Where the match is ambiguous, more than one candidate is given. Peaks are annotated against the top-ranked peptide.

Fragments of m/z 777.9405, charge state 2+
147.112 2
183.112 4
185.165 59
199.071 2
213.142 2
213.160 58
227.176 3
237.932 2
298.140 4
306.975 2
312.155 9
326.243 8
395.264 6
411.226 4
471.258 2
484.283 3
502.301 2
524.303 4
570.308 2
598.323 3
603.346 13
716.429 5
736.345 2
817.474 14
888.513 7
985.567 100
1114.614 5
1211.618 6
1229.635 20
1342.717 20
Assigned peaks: 147.112: y1+, 502.301: y5+, 603.346: y6+, 716.429: y7+, 817.474: y8+, 888.513: y9+, 985.567: y10+, 1114.614: y11+, 1229.635: y12+, 1342.717: y13+, 213.160: b2+, 326.243: b3+, 570.308: b5+, 484.283: y10-H2O++, 1211.618: y12-H2O+, 185.165: a2+, 227.176: int. IL, 298.140: int. EPA, 598.323: int. PATITN
Hits: {"VILS[+27.9949]EPATITNAAVK": "strong, 90%"}
Formula: C69H119N17O23 | Precursor mass error: -0.0 ppm | Cleavages seen: 10 of 14 | Protein: T9SS type B sorting domain-containing protein (Fjoh_4934, A5FA40) | Protein positions: 613-627 | Precursor neutral mass: 1553.866 Da

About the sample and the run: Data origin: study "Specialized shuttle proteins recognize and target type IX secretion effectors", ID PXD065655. The biological source of the sample is Flavobacterium johnsoniae. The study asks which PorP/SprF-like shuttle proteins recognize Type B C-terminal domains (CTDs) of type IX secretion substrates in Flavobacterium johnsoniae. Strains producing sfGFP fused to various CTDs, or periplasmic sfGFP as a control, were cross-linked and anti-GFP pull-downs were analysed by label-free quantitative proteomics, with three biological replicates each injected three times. Sample conditions: strain: CJ1827 (streptomycin-resistant derivative of ATCC 17061); material: cell lysate; medium: Casitone Yeast Extract (CYE); extract: anti-GFP co-immunoprecipitation after DSSO cross-linking. The protein sample was treated with trypsin for digestion. Spectrometer: Q Exactive Plus. Processing: isotope clusters collapsed and converted to charge 1; other peaks left as measured.